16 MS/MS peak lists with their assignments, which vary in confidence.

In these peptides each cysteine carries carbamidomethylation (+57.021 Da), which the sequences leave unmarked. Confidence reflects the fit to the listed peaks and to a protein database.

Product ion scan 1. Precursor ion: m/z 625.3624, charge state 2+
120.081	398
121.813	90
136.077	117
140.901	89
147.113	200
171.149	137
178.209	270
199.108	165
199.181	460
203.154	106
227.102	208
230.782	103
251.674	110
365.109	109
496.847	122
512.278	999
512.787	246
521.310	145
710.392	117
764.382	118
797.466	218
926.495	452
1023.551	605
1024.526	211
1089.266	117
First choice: unassigned

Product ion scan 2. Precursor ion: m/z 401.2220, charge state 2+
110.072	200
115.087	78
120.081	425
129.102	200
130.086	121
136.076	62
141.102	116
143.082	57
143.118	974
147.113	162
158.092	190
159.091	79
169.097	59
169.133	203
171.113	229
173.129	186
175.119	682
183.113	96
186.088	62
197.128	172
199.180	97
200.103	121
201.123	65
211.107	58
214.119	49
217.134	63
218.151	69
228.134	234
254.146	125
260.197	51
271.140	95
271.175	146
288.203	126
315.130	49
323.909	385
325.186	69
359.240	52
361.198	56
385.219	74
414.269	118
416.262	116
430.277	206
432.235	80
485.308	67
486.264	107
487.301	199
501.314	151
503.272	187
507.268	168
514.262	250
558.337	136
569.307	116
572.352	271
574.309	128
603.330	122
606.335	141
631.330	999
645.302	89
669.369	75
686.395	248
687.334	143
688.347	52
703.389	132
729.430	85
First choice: AVGAAAWR
Conf.: 90%
Fragment matches:
110.072	200 (?)
115.087	78 (?)
120.081	425 (?)
129.102	200 (?)
130.086	121 (?)
136.076	62 (?)
141.102	116 (?)
143.082	57 (?)
143.118	974 (a(2))
147.113	162 (?)
158.092	190 (y(1)-NH3)
159.091	79 (imm(W))
169.097	59 (?)
169.133	203 (?)
171.113	229 (b(2))
173.129	186 (?)
175.119	682 (y(1))
183.113	96 (?)
186.088	62 (?)
197.128	172 (?)
199.180	97 (?)
200.103	121 (internal-GAA)
201.123	65 (?)
211.107	58 (?)
214.119	49 (internal-AAA)
217.134	63 (?)
218.151	69 (?)
228.134	234 (b(3))
254.146	125 (?)
260.197	51 (?)
271.140	95 (internal-GAAA)
271.175	146 (?)
288.203	126 (?)
315.130	49 (?)
323.909	385 (?)
325.186	69 (?)
359.240	52 (?)
361.198	56 (y(2))
385.219	74 (?)
414.269	118 (?)
416.262	116 (?)
430.277	206 (?)
432.235	80 (y(3))
485.308	67 (?)
486.264	107 (?)
487.301	199 (?)
501.314	151 (?)
503.272	187 (y(4))
507.268	168 (?)
514.262	250 (?)
558.337	136 (?)
569.307	116 (?)
572.352	271 (?)
574.309	128 (y(5))
603.330	122 (?)
606.335	141 (?)
631.330	999 (y(6))
645.302	89 (?)
669.369	75 (?)
686.395	248 (?)
687.334	143 (?)
688.347	52 (?)
703.389	132 (?)
729.430	85 (?)

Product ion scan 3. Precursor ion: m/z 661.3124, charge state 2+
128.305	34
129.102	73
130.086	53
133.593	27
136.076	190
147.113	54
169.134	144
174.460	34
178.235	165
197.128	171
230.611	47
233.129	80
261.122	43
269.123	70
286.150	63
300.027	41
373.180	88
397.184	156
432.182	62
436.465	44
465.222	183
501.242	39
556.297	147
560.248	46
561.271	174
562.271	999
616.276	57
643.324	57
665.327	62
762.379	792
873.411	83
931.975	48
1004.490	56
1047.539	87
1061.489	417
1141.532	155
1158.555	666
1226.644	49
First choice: YPGNQPFQQDK
Conf.: 90%
Fragment matches:
128.305	34 (?)
129.102	73 (y(1)-H2O)
130.086	53 (y(1)-NH3)
133.593	27 (?)
136.076	190 (imm(Y))
147.113	54 (y(1))
169.134	144 (?)
174.460	34 (?)
178.235	165 (?)
197.128	171 (?)
230.611	47 (?)
233.129	80 (a(2))
261.122	43 (b(2))
269.123	70 (internal-PGN)
286.150	63 (?)
300.027	41 (?)
373.180	88 (y(6)-NH3++)
397.184	156 (internal-PGNQ)
432.182	62 (?)
436.465	44 (?)
465.222	183 (?)
501.242	39 (internal-QPFQ)
556.297	147 (?)
560.248	46 (b(5))
561.271	174 (?)
562.271	999 (?)
616.276	57 (internal-PFQQD)
643.324	57 (?)
665.327	62 (y(5))
762.379	792 (y(6))
873.411	83 (y(7)-NH3)
931.975	48 (?)
1004.490	56 (y(8))
1047.539	87 (?)
1061.489	417 (?)
1141.532	155 (y(10)-NH3)
1158.555	666 (y(10))
1226.644	49 (?)

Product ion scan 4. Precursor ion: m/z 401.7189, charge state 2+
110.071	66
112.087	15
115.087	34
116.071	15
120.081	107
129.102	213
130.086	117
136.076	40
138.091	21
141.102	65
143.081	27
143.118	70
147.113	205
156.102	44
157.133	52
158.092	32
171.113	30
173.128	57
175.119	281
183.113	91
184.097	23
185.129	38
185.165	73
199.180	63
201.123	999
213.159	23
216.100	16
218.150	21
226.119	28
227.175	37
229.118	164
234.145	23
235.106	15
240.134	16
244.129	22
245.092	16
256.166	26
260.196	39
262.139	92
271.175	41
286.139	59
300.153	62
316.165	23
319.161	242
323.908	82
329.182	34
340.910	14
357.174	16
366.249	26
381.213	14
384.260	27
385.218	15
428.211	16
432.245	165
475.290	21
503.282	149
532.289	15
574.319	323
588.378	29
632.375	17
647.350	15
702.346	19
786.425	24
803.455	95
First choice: DLAALGDK
Conf.: 95%
Fragment matches:
110.071	66 (?)
112.087	15 (?)
115.087	34 (internal-AA-CO)
116.071	15 (?)
120.081	107 (?)
129.102	213 (y(1)-H2O)
130.086	117 (y(1)-NH3)
136.076	40 (?)
138.091	21 (?)
141.102	65 (?)
143.081	27 (internal-AA)
143.118	70 (internal-LG-CO)
147.113	205 (y(1))
156.102	44 (?)
157.133	52 (internal-LA-CO)
158.092	32 (?)
171.113	30 (internal-LG)
173.128	57 (?)
175.119	281 (?)
183.113	91 (?)
184.097	23 (?)
185.129	38 (internal-LA)
185.165	73 (?)
199.180	63 (?)
201.123	999 (a(2))
213.159	23 (?)
216.100	16 (?)
218.150	21 (?)
226.119	28 (?)
227.175	37 (?)
229.118	164 (b(2))
234.145	23 (?)
235.106	15 (?)
240.134	16 (?)
244.129	22 (y(2)-H2O)
245.092	16 (?)
256.166	26 (internal-LAA)
260.196	39 (?)
262.139	92 (y(2))
271.175	41 (?)
286.139	59 (internal-LGD)
300.153	62 (b(3))
316.165	23 (?)
319.161	242 (y(3))
323.908	82 (?)
329.182	34 (?)
340.910	14 (?)
357.174	16 (internal-ALGD)
366.249	26 (?)
381.213	14 (?)
384.260	27 (?)
385.218	15 (?)
428.211	16 (?)
432.245	165 (y(4))
475.290	21 (?)
503.282	149 (y(5))
532.289	15 (?)
574.319	323 (y(6))
588.378	29 (?)
632.375	17 (?)
647.350	15 (?)
702.346	19 (?)
786.425	24 (?)
803.455	95 (?)

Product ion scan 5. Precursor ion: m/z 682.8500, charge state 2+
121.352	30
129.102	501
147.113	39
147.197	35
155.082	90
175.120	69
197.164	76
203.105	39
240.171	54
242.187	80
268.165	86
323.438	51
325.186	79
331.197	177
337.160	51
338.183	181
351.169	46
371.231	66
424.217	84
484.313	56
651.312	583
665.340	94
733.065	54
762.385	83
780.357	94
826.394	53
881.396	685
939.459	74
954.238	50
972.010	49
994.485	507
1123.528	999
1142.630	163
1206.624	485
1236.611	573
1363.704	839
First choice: KLELTEPSEYR
Conf.: 90%
Fragment matches:
121.352	30 (?)
129.102	501 (?)
147.113	39 (?)
147.197	35 (?)
155.082	90 (?)
175.120	69 (y(1))
197.164	76 (?)
203.105	39 (?)
240.171	54 (?)
242.187	80 (b(2))
268.165	86 (?)
323.438	51 (?)
325.186	79 (?)
331.197	177 (?)
337.160	51 (?)
338.183	181 (y(2))
351.169	46 (?)
371.231	66 (b(3))
424.217	84 (?)
484.313	56 (b(4))
651.312	583 (y(5))
665.340	94 (?)
733.065	54 (?)
762.385	83 (?)
780.357	94 (y(6))
826.394	53 (?)
881.396	685 (y(7))
939.459	74 (?)
954.238	50 (?)
972.010	49 (?)
994.485	507 (y(8))
1123.528	999 (y(9))
1142.630	163 (?)
1206.624	485 (?)
1236.611	573 (y(10))
1363.704	839 (?)

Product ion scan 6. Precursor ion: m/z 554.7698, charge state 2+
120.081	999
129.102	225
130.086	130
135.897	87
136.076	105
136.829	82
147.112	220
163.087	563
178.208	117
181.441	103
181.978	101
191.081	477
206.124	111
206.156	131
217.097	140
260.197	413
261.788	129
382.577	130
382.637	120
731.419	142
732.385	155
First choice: unidentified

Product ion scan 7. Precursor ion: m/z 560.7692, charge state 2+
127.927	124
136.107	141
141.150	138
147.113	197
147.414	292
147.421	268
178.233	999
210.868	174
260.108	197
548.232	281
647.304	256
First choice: VCTLVGDNDK
Conf.: 90%
Fragment matches:
127.927	124 (?)
136.107	141 (?)
141.150	138 (?)
147.113	197 (y(1))
147.414	292 (?)
147.421	268 (?)
178.233	999 (?)
210.868	174 (?)
260.108	197 (b(2))
548.232	281 (y(5))
647.304	256 (y(6))

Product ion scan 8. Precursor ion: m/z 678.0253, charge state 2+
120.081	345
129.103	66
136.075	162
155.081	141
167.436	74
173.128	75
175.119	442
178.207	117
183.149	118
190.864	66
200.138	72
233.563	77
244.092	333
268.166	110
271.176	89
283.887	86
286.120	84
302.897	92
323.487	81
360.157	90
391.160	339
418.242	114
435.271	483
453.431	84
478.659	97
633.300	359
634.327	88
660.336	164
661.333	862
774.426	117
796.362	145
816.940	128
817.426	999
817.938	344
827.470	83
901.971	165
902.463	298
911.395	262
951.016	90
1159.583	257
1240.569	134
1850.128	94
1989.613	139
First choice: no peptide assigned

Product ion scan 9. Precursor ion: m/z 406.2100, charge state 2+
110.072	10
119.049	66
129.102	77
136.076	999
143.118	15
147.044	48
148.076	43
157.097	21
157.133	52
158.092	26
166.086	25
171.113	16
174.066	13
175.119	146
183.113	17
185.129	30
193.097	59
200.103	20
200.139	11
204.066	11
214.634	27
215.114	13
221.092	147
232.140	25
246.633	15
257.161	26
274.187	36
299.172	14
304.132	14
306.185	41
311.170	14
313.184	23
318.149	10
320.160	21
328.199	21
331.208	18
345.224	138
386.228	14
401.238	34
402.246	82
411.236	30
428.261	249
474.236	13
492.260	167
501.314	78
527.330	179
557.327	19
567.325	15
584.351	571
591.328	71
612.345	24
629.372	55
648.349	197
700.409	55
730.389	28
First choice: YGVM(+15.99)AVR
Conf.: 95%
Fragment matches:
110.072	10 (?)
119.049	66 (?)
129.102	77 (internal-GV-CO)
136.076	999 (imm(Y))
143.118	15 (internal-AV-CO)
147.044	48 (?)
148.076	43 (?)
157.097	21 (internal-GV)
157.133	52 (?)
158.092	26 (y(1)-NH3)
166.086	25 (?)
171.113	16 (internal-AV)
174.066	13 (?)
175.119	146 (y(1))
183.113	17 (?)
185.129	30 (?)
193.097	59 (a(2))
200.103	20 (?)
200.139	11 (?)
204.066	11 (?)
214.634	27 (y(4)-CH4SO++)
215.114	13 (?)
221.092	147 (b(2))
232.140	25 (?)
246.633	15 (y(4)++)
257.161	26 (y(2)-NH3)
274.187	36 (y(2))
299.172	14 (?)
304.132	14 (internal-GVM(+15.99))
306.185	41 (?)
311.170	14 (?)
313.184	23 (?)
318.149	10 (internal-VM(+15.99)A)
320.160	21 (b(3))
328.199	21 (y(3)-NH3)
331.208	18 (?)
345.224	138 (y(3))
386.228	14 (?)
401.238	34 (?)
402.246	82 (?)
411.236	30 (?)
428.261	249 (y(4)-CH4SO)
474.236	13 (b(5)-CH4SO)
492.260	167 (y(4))
501.314	78 (?)
527.330	179 (y(5)-CH4SO)
557.327	19 (?)
567.325	15 (?)
584.351	571 (y(6)-CH4SO)
591.328	71 (y(5))
612.345	24 (?)
629.372	55 (?)
648.349	197 (y(6))
700.409	55 (?)
730.389	28 (?)

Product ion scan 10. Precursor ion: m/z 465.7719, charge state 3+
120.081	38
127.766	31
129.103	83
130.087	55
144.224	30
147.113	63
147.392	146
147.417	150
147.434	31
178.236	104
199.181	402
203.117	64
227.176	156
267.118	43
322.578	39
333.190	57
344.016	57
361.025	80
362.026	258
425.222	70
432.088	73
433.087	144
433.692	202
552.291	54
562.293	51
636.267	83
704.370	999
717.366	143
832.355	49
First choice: unknown

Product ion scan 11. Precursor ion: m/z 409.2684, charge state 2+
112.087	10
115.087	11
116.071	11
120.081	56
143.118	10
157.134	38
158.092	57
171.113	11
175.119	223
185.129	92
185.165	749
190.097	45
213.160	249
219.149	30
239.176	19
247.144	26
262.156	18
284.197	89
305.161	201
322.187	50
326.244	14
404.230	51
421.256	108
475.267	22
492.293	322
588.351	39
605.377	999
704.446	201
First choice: IVLAVFR
Conf.: 95%
Fragment matches:
112.087	10 (imm(R-NH3))
115.087	11 (?)
116.071	11 (?)
120.081	56 (imm(F))
143.118	10 (internal-AV-CO)
157.134	38 (internal-LA-CO)
158.092	57 (y(1)-NH3)
171.113	11 (internal-AV)
175.119	223 (y(1))
185.129	92 (internal-LA)
185.165	749 (a(2))
190.097	45 (?)
213.160	249 (b(2))
219.149	30 (internal-VF-CO)
239.176	19 (?)
247.144	26 (internal-VF)
262.156	18 (?)
284.197	89 (internal-VLA)
305.161	201 (y(2)-NH3)
322.187	50 (y(2))
326.244	14 (b(3))
404.230	51 (y(3)-NH3)
421.256	108 (y(3))
475.267	22 (y(4)-NH3)
492.293	322 (y(4))
588.351	39 (y(5)-NH3)
605.377	999 (y(5))
704.446	201 (y(6))

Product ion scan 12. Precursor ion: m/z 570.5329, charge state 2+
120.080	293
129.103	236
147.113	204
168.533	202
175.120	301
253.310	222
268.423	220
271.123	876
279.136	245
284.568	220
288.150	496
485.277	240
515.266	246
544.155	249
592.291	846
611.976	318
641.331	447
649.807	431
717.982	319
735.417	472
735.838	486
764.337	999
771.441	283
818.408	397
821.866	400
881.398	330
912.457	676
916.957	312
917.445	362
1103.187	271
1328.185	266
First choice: unassigned

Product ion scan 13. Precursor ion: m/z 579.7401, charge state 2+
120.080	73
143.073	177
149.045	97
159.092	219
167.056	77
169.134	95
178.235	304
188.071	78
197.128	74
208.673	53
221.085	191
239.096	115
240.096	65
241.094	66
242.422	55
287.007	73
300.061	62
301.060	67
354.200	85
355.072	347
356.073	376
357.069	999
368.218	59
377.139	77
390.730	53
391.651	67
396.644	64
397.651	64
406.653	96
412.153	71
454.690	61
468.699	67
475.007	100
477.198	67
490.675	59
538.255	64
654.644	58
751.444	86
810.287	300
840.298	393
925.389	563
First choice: (+42.01)-M(+15.99)ESNTTDFR
Conf.: 25%
Not ruled out: something unlisted (prob. 75%)
Fragment matches:
120.080	73 (imm(F))
143.073	177 (?)
149.045	97 (?)
159.092	219 (?)
167.056	77 (?)
169.134	95 (?)
178.235	304 (?)
188.071	78 (?)
197.128	74 (?)
208.673	53 (?)
221.085	191 (?)
239.096	115 (?)
240.096	65 (?)
241.094	66 (?)
242.422	55 (?)
287.007	73 (?)
300.061	62 (?)
301.060	67 (?)
354.200	85 (?)
355.072	347 (?)
356.073	376 (?)
357.069	999 (?)
368.218	59 (?)
377.139	77 (?)
390.730	53 (?)
391.651	67 (?)
396.644	64 (?)
397.651	64 (?)
406.653	96 (?)
412.153	71 (?)
454.690	61 (?)
468.699	67 (?)
475.007	100 (?)
477.198	67 (?)
490.675	59 (?)
538.255	64 (y(4))
654.644	58 (?)
751.444	86 (?)
810.287	300 (?)
840.298	393 (?)
925.389	563 (?)

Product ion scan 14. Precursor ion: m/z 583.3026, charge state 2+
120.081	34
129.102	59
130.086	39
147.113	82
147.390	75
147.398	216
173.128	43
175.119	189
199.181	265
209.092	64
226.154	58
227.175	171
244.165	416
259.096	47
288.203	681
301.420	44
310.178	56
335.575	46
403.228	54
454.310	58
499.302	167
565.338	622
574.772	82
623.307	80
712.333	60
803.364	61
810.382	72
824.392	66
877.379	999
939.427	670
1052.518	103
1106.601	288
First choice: no confident match

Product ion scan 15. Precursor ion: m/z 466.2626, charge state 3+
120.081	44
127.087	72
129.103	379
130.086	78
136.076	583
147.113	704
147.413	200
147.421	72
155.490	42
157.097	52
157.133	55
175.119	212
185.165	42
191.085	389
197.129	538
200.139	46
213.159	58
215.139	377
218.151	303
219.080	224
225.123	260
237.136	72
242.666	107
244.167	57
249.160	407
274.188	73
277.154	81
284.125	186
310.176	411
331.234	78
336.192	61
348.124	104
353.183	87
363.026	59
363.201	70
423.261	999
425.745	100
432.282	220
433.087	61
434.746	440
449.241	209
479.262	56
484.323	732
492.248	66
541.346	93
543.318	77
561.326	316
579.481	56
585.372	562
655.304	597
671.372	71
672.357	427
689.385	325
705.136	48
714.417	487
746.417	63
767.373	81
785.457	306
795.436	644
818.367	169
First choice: no reliable match

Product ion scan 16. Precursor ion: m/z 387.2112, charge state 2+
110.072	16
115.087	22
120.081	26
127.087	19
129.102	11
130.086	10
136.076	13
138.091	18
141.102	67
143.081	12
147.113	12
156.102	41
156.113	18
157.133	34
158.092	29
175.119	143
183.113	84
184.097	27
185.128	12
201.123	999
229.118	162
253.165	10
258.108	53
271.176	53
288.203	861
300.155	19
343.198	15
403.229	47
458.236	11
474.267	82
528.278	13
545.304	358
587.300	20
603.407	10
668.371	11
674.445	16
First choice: DLAADIR
Conf.: 80%
Not ruled out: something unlisted (prob. 20%)
Fragment matches:
110.072	16 (?)
115.087	22 (internal-AA-CO)
120.081	26 (?)
127.087	19 (?)
129.102	11 (?)
130.086	10 (?)
136.076	13 (?)
138.091	18 (?)
141.102	67 (?)
143.081	12 (internal-AA)
147.113	12 (?)
156.102	41 (?)
156.113	18 (?)
157.133	34 (internal-LA-CO)
158.092	29 (y(1)-NH3)
175.119	143 (y(1))
183.113	84 (?)
184.097	27 (?)
185.128	12 (internal-LA)
201.123	999 (a(2))
229.118	162 (b(2))
253.165	10 (?)
258.108	53 (internal-AAD)
271.176	53 (y(2)-NH3)
288.203	861 (y(2))
300.155	19 (b(3))
343.198	15 (?)
403.229	47 (y(3))
458.236	11 (?)
474.267	82 (y(4))
528.278	13 (y(5)-NH3)
545.304	358 (y(5))
587.300	20 (?)
603.407	10 (?)
668.371	11 (?)
674.445	16 (?)

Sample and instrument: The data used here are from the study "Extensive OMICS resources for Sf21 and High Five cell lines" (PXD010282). The study's record names Spodoptera frugiperda and Trichoplusia ni. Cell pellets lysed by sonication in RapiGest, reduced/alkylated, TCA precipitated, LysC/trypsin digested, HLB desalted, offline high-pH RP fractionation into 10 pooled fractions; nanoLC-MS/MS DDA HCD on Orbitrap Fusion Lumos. Proteins were cut into peptides with trypsin. Peaks come from MaxQuant's processed lists, in which most multiply charged fragments are given as 1+.